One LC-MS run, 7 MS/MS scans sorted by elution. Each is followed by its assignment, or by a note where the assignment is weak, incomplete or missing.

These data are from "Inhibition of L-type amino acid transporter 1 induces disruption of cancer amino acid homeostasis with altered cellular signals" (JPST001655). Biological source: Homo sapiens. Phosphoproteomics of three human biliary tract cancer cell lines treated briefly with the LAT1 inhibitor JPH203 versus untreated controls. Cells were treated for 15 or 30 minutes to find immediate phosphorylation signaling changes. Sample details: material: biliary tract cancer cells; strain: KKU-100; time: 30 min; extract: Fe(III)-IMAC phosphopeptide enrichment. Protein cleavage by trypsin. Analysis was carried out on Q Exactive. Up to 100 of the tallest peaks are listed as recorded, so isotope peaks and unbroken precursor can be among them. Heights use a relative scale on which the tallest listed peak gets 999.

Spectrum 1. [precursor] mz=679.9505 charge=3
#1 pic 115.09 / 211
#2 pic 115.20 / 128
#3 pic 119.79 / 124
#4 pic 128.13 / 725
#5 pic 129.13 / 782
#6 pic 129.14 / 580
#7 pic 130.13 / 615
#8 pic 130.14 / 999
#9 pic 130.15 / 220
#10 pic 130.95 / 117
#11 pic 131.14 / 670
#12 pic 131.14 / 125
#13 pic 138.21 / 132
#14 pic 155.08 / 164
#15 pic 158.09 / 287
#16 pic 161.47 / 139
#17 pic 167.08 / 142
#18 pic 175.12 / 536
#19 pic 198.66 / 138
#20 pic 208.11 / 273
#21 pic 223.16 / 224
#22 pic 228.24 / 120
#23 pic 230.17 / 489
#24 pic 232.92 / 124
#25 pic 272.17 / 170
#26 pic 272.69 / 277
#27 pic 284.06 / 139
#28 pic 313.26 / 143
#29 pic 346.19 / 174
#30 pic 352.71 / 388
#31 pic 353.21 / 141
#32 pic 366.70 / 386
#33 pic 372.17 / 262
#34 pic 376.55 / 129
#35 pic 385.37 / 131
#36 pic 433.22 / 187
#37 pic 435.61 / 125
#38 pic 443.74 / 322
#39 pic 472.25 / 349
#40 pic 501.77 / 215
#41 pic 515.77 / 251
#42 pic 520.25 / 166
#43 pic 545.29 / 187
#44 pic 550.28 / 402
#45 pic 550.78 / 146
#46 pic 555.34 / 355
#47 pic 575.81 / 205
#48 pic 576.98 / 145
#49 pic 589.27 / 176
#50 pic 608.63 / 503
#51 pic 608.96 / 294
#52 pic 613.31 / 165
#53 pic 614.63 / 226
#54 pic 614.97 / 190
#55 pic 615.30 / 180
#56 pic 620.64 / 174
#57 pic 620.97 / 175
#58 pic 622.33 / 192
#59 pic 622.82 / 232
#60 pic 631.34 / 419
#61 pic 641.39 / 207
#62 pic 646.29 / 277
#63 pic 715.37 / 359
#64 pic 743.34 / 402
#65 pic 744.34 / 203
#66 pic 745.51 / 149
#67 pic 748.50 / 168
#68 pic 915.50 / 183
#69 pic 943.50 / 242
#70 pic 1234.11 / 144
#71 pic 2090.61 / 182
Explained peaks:
tag reporter: 128.13
tag reporter: 129.13
tag reporter: 129.14
tag reporter: 130.13
tag reporter: 130.14
tag reporter: 130.15
tag reporter: 131.14
tag reporter: 131.14
PG internal: 155.08
y1-NH3: 158.09
y1: 175.12
y5-H2O^2: 208.11
intact tag: 230.17
y4: 346.19
b4^2: 366.70
y9-H3PO4^2: 372.17
y5: 433.22
b6^2: 443.74
b7^2: 472.25
b8^2: 515.77
y6: 520.25
b9-H3PO4^2: 550.28
b9-H3PO4^2+i: 550.78
b3-NH3: 555.34
y7-H3PO4: 589.27
y8-H3PO4: 646.29
b4-NH3: 715.37
y9-H3PO4: 743.34
y9-H3PO4+i: 744.34
a7: 915.50
b7: 943.50
Candidate peptides:
- (tmt)-RSVC(cam)PGGSS(ph)PGS(ph)SSGGGR [probable, 85%]
- (tmt)-RSVC(cam)PGGSS(ph)PGSS(ph)SGGGR [outside chance, 10%]
These differ only in where the modification sits.
Molecular formula: C70[13C]4H127N26[15N]O34P2S
Share of listed intensity explained: 60%
Residues whose order the peaks leave open: R1-C4, P5-G6, S9-S12

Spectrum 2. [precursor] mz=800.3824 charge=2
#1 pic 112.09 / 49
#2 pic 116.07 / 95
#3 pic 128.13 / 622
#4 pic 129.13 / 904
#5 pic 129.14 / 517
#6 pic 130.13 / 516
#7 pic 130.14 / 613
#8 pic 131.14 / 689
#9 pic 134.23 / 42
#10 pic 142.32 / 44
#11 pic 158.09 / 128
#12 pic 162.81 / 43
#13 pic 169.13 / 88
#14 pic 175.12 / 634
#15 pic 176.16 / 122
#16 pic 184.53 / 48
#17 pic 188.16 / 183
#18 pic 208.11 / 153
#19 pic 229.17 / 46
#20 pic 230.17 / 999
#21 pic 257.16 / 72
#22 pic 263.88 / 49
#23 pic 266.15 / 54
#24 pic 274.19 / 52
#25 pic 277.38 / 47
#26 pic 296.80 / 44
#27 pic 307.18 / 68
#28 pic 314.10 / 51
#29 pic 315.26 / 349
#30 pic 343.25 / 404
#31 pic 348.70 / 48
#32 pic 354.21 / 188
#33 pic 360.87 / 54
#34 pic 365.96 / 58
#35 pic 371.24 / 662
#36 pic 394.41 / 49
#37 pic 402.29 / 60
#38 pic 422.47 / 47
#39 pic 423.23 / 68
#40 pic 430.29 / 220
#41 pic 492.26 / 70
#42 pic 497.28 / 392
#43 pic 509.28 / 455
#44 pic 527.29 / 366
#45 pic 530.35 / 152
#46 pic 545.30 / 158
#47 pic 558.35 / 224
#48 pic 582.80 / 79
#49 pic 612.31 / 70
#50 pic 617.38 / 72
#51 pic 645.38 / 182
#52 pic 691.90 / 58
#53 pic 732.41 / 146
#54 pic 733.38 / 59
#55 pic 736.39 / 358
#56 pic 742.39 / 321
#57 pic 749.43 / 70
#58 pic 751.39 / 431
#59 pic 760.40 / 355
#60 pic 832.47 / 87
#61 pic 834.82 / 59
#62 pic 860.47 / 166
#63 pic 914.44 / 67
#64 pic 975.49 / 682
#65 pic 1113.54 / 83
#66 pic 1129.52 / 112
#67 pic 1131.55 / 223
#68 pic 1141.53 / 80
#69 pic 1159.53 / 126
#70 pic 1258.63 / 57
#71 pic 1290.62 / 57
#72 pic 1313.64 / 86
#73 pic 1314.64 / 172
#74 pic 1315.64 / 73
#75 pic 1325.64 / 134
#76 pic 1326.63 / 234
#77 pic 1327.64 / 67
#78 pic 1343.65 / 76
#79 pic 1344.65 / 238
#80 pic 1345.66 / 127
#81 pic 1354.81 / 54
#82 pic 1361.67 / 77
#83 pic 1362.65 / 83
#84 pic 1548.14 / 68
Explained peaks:
immonium R-NH3: 112.09
tag reporter: 128.13
tag reporter: 129.13
tag reporter: 129.14
tag reporter: 130.13
tag reporter: 130.14
tag reporter: 131.14
y1-NH3: 158.09
y1: 175.12
intact tag: 230.17
y2-NH3: 257.16
y2: 274.19
a1: 315.26
b1: 343.25
y3-NH3: 354.21
y3: 371.24
a2: 402.29
b2: 430.29
y5-H3PO4: 527.29
a3: 530.35
b3: 558.35
a4: 617.38
b4: 645.38
b5: 732.41
precursor-H3PO4^2: 751.39
a6: 832.47
b6: 860.47
b7: 975.49
b9-H3PO4: 1131.55
y11-H3PO4: 1159.53
Candidate peptides:
- (tmt)-LSQSSQDSS(ph)PVR [probable, 95%]
Molecular formula: C59[13C]4H108N18[15N]O27P
Share of listed intensity explained: 64%
Residues whose order the peaks leave open: S8-S9

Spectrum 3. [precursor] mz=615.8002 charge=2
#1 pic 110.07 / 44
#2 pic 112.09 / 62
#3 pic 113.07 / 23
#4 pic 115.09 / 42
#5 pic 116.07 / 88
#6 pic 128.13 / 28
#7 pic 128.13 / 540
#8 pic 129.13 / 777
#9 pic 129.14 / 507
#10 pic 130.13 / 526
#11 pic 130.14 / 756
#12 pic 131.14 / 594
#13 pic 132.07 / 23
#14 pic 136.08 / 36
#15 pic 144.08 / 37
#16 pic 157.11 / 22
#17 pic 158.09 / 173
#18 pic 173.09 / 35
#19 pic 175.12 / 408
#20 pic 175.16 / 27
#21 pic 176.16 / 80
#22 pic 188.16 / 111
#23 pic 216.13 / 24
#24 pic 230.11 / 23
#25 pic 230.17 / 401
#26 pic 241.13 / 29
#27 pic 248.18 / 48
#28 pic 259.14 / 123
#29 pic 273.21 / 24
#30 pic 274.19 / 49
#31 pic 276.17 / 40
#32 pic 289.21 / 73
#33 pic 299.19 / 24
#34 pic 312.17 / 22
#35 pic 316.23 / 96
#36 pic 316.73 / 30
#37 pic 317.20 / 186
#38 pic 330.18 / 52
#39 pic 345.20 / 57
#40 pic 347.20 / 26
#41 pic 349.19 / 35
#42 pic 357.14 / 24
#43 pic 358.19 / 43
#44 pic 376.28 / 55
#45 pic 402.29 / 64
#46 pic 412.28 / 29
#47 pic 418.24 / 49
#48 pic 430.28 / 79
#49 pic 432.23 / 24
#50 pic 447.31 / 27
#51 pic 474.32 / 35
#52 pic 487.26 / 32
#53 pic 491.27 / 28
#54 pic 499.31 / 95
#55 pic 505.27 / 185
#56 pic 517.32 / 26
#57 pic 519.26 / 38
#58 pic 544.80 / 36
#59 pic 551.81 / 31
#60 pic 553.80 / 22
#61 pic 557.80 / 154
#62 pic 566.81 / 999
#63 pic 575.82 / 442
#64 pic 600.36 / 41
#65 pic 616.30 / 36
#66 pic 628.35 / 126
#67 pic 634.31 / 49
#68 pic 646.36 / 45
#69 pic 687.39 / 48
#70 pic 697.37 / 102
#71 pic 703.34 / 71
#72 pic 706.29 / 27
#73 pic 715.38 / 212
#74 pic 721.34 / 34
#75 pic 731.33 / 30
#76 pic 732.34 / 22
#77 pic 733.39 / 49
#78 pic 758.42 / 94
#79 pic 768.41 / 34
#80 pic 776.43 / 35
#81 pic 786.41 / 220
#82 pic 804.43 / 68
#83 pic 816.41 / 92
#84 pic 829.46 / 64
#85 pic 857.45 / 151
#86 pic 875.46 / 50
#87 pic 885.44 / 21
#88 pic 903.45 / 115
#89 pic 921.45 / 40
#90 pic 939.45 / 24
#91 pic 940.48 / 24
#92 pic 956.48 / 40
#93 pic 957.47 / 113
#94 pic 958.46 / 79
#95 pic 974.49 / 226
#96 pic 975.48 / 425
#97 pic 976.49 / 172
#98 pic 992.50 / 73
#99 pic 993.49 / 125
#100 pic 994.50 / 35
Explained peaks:
immonium R-NH3: 112.09
tag reporter: 128.13
tag reporter: 128.13
tag reporter: 129.13
tag reporter: 129.14
tag reporter: 130.13
tag reporter: 130.14
tag reporter: 131.14
y1-H2O: 157.11
y1-NH3: 158.09
AT internal: 173.09
y1: 175.12
SAA internal: 230.11
intact tag: 230.17
y2-NH3: 259.14
y2: 276.17
a1: 289.21
b1: 317.20
y3-NH3: 330.18
y3: 347.20
a2: 402.29
b2-H2O: 412.28
y4: 418.24
b2: 430.28
y5-H2O: 487.26
b3-H3PO4: 499.31
y5: 505.27
precursor-H3PO4^2: 566.81
b4-H3PO4: 628.35
y6: 634.31
y7-H3PO4: 703.34
b5-H3PO4: 715.38
b6-H3PO4: 786.41
y8-H3PO4: 816.41
b7-H3PO4: 857.45
Candidate peptides:
- (tmt)-SLS(ph)ESAATR [probable, 85%]
- (tmt)-SLSES(ph)AATR [outside chance, 15%]
These differ only in where the modification sits.
Molecular formula: C44[13C]4H85N13[15N]O21P
Share of listed intensity explained: 65%
Residues whose order the peaks leave open: none

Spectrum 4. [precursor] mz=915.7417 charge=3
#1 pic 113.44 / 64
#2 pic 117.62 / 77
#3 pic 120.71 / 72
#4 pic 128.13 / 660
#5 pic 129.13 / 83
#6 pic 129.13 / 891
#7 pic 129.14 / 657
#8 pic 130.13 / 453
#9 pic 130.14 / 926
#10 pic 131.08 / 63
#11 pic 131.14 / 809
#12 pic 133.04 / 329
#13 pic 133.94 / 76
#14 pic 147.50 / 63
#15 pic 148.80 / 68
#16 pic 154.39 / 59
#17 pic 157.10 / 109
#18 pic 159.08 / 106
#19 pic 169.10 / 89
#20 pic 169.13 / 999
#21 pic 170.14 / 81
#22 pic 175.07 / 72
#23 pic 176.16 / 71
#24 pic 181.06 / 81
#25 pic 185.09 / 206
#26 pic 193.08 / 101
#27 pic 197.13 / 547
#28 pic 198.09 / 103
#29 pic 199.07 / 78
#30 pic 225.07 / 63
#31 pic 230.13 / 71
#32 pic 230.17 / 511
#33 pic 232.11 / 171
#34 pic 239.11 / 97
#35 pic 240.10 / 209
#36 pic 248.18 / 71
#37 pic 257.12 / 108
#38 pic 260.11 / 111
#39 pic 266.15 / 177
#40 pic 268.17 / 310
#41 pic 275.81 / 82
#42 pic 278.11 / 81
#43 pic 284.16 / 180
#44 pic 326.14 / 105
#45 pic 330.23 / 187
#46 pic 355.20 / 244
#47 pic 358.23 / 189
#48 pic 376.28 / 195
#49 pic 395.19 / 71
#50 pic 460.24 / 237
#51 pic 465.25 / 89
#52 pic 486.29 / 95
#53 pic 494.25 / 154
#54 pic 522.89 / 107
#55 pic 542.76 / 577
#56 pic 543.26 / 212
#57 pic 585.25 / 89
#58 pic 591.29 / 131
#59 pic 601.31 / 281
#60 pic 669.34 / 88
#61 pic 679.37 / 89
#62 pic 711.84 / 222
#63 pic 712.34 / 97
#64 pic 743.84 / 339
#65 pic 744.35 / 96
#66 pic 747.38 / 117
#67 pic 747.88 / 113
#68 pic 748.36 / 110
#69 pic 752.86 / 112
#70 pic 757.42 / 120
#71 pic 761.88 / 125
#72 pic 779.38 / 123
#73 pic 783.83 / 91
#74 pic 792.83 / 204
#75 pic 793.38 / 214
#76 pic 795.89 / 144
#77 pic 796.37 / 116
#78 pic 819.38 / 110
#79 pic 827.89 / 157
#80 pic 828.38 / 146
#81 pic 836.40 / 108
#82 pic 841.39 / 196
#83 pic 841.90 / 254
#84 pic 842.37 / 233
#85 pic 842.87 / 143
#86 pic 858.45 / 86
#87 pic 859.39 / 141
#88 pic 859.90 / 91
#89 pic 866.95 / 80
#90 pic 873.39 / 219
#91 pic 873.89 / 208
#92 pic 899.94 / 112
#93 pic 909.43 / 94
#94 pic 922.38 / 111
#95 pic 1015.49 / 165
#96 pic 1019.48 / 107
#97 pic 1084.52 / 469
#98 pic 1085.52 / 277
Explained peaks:
tag reporter: 128.13
tag reporter: 129.13
tag reporter: 129.13
tag reporter: 129.14
tag reporter: 130.13
tag reporter: 130.14
tag reporter: 131.14
immonium C(cam): 133.04
y2-H2O: 175.07
y2: 193.08
intact tag: 230.17
SPV-H2O internal: 266.15
PVA internal: 268.17
SPV internal: 284.16
a1: 330.23
SPVA internal: 355.20
b1: 358.23
y5: 460.24
b3: 486.29
b8-H3PO4^2: 542.76
b8-H3PO4^2+i: 543.26
b9-H3PO4^2: 591.29
b4: 601.31
b12-H3PO4^2: 743.84
b12-H3PO4^2+i: 744.35
b5: 757.42
b12-H2O^2: 783.83
b12^2: 792.83
b13-H3PO4^2: 793.38
b13^2: 842.37
b13^2+i: 842.87
b14-H3PO4^2: 873.39
b14-H3PO4^2+i: 873.89
b14^2: 922.38
b7: 1015.49
b8-H3PO4: 1084.52
b8-H3PO4+i: 1085.52
Candidate peptides:
- (tmt)-QGADREES(ph)PM(ox)TGVC(cam)VQQSPVASS [secure, 99%]
Molecular formula: C104[13C]4H179N31[15N]O45PS2
Share of listed intensity explained: 58%
Residues whose order the peaks leave open: G2-A3, S8-G12, V15-S18, P19-A21

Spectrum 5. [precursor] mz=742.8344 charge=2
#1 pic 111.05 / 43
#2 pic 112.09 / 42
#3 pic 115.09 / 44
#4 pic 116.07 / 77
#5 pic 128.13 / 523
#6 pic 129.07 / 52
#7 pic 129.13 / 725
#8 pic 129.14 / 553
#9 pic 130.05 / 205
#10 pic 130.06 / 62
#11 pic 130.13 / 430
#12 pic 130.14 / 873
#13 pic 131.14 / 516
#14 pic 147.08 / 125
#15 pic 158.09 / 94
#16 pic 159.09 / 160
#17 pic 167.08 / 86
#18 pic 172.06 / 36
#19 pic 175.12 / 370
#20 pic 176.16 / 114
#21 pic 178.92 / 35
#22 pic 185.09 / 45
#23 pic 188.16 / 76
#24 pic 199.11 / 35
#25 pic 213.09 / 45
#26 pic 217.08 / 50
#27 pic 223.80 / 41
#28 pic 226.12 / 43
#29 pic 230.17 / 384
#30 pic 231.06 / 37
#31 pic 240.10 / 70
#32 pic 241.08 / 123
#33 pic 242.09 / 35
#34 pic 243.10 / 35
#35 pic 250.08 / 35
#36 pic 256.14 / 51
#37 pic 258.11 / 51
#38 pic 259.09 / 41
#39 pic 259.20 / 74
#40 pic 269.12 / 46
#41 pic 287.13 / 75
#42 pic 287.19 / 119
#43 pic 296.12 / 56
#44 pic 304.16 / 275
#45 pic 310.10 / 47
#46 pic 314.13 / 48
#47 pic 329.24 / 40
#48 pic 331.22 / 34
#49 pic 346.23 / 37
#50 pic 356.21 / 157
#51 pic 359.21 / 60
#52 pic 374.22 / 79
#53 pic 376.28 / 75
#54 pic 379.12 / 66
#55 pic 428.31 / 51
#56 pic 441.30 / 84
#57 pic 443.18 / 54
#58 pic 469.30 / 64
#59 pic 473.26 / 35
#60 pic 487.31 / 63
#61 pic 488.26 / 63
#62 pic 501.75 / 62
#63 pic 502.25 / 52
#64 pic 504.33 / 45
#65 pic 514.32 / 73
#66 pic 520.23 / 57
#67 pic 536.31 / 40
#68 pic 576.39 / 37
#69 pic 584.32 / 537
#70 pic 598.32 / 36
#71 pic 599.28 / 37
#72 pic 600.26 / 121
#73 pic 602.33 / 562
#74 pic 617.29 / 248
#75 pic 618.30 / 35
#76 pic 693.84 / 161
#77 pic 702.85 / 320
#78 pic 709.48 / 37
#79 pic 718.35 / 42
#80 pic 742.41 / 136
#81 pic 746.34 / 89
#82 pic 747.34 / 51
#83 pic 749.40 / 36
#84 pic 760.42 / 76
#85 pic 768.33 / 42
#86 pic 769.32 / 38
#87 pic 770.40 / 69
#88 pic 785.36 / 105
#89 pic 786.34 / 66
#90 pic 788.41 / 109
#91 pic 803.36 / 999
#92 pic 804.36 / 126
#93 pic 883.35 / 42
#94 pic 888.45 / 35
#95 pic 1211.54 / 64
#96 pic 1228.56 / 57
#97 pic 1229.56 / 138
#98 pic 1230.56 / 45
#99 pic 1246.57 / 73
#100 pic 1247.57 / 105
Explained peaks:
immonium R-NH3: 112.09
tag reporter: 128.13
tag reporter: 129.13
tag reporter: 129.14
tag reporter: 130.13
tag reporter: 130.14
tag reporter: 131.14
y1-NH3: 158.09
immonium W: 159.09
PS-H2O internal: 167.08
y1: 175.12
PS internal: 185.09
SE internal: 217.08
intact tag: 230.17
EE-H2O internal: 241.08
EE-H2O internal+i: 242.09
EE internal: 259.09
a1: 259.20
y2-NH3: 287.13
b1: 287.19
PSE-H2O internal: 296.12
y2: 304.16
PSE internal: 314.13
b2-H3PO4: 356.21
PSEE internal: 443.18
b3-H3PO4: 469.30
y4: 520.23
b4-H3PO4: 584.32
y5-H2O: 599.28
y5-NH3: 600.26
y5: 617.29
precursor-H3PO4^2: 693.84
b5-H3PO4: 770.40
y6-H2O: 785.36
y6-NH3: 786.34
y6: 803.36
y6+i: 804.36
Candidate peptides:
- (tmt)-GS(ph)LDWPSEER [secure, 99%]
Molecular formula: C58[13C]4H95N15[15N]O24P
Share of listed intensity explained: 65%
Residues whose order the peaks leave open: S2-D4, S7-E8

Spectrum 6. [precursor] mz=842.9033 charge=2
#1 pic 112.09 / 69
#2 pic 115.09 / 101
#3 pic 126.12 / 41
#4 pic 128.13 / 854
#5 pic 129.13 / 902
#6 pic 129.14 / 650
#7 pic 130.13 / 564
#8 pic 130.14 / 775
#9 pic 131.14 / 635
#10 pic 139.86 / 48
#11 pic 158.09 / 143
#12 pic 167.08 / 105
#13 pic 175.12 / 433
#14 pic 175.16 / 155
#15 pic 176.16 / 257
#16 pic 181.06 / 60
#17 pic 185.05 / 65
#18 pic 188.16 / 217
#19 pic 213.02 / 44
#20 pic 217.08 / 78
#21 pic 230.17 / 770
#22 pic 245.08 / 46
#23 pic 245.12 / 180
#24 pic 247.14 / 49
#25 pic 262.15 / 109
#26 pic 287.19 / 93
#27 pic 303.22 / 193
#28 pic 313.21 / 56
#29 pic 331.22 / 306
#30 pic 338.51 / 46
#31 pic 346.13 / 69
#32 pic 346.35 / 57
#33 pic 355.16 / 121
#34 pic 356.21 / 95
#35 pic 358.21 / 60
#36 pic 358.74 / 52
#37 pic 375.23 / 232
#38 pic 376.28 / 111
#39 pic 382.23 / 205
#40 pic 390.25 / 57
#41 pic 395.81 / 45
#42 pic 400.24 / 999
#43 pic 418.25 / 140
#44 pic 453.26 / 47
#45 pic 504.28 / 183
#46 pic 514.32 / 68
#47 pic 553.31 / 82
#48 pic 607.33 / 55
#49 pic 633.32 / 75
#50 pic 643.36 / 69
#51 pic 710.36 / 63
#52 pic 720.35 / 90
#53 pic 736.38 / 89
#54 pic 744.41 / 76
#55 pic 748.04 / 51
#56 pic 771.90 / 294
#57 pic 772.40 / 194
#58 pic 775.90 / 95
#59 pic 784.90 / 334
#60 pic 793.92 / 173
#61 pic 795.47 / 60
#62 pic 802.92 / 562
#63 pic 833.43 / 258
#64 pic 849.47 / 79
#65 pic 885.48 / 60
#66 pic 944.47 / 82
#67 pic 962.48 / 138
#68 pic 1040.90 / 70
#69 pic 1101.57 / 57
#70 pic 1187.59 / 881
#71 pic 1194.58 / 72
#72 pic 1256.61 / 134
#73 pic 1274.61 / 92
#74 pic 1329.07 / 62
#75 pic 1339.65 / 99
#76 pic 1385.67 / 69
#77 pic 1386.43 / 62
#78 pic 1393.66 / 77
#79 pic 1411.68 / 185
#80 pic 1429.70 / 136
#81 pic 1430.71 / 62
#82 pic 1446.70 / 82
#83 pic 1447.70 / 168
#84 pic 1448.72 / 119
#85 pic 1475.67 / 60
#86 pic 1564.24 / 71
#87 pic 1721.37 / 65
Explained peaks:
immonium R-NH3: 112.09
tag reporter: 126.12
tag reporter: 128.13
tag reporter: 129.13
tag reporter: 129.14
tag reporter: 130.13
tag reporter: 130.14
tag reporter: 131.14
y1-NH3: 158.09
y1: 175.12
SE internal: 217.08
intact tag: 230.17
y2-NH3: 245.12
y2: 262.15
a1: 303.22
b1: 331.22
SEE internal: 346.13
PQE internal: 355.16
y3-NH3: 358.21
y3: 375.23
b2-H3PO4: 400.24
y4: 504.28
y5: 633.32
y6: 720.35
precursor-H3PO4^2: 793.92
y7: 833.43
y8-H2O: 944.47
y8: 962.48
y10: 1187.59
y11-H3PO4: 1256.61
Candidate peptides:
- (tmt)-TS(ph)PQELSEELSR [secure, 98%]
Molecular formula: C64[13C]4H115N17[15N]O29P
Share of listed intensity explained: 63%
Residues whose order the peaks leave open: P3-Q4

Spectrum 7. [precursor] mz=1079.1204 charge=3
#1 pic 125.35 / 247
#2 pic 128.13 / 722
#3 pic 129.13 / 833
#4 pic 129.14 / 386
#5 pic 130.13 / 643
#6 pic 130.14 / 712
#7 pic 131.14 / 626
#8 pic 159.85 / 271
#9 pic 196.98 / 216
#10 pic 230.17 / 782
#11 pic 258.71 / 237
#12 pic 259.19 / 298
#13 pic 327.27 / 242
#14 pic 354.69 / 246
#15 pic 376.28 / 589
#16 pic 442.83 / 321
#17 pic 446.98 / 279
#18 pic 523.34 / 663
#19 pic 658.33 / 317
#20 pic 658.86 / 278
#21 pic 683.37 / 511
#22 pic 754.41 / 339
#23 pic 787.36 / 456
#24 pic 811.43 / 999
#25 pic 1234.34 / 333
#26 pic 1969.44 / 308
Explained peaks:
tag reporter: 128.13
tag reporter: 129.13
tag reporter: 129.14
tag reporter: 130.13
tag reporter: 130.14
tag reporter: 131.14
intact tag: 230.17
y1: 376.28
y2: 523.34
b4-H3PO4: 658.33
y3: 683.37
y4: 754.41
b5-H3PO4: 787.36
y5: 811.43
Candidate peptides:
- (tmt)-TES(ph)EEEEENASLDEQDS(ph)LGAC(cam)FK(tmt) [outside chance, 30%]
- (tmt)-TES(ph)EEEEENAS(ph)LDEQDSLGAC(cam)FK(tmt) [outside chance, 25%]
- (tmt)-T(ph)ESEEEEENASLDEQDS(ph)LGAC(cam)FK(tmt) [outside chance, 20%]
- (tmt)-T(ph)ESEEEEENAS(ph)LDEQDSLGAC(cam)FK(tmt) [outside chance, 15%]
These differ only in where the modification sits.